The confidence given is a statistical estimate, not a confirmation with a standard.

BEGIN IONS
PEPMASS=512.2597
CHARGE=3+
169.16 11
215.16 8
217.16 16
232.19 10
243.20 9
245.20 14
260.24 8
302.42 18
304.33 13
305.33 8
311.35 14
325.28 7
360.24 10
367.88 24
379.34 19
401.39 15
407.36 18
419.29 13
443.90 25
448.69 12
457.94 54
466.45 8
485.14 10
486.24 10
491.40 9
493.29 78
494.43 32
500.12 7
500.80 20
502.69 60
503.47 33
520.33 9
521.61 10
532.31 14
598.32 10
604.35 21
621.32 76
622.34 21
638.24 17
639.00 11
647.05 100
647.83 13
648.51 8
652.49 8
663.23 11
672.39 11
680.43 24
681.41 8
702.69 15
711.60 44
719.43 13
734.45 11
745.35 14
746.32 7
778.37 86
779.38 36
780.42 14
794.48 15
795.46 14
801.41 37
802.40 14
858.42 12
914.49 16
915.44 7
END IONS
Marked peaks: 647.05 y10++; 493.29 y4+; 621.32 y5+; 457.94 b7++; 711.60 y11++; 801.41 b6+; 494.43 y4+ isotope; 367.88 y6++; 622.34 y5+ isotope; 604.35 y5-NH3+; 379.34 y3+; 914.49 b7+; 401.39 b6++; 311.35 y5++; 802.40 b6+ isotope; 734.45 y6+; 672.39 b5+; 232.19 y2+; 486.24 b4+; 243.20 b2+; 652.49 b10++; 215.16 a2+ or y2-NH3+; 915.44 b7+ isotope
Ranked matches: {"IEKDWEIQNFGR": 0.99}
Mods: none
Molecular formula: C69H103N19O21
Mass error: -0.2 ppm
Bonds covered: 9 of 11
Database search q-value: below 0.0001
Precursor neutral mass: 1533.757 Da
Order not shown by the fragments: K3-D4, G11-R12

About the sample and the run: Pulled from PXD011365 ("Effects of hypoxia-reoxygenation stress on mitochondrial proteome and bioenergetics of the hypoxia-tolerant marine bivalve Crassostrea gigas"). The sample under study is from Magallana gigas. The sample: material: gill mitochondria; extract: phosphoprotein-enriched mitochondrial proteins. The digesting enzyme was trypsin. Fragments were measured at unit resolution, so match them within 0.5 m/z.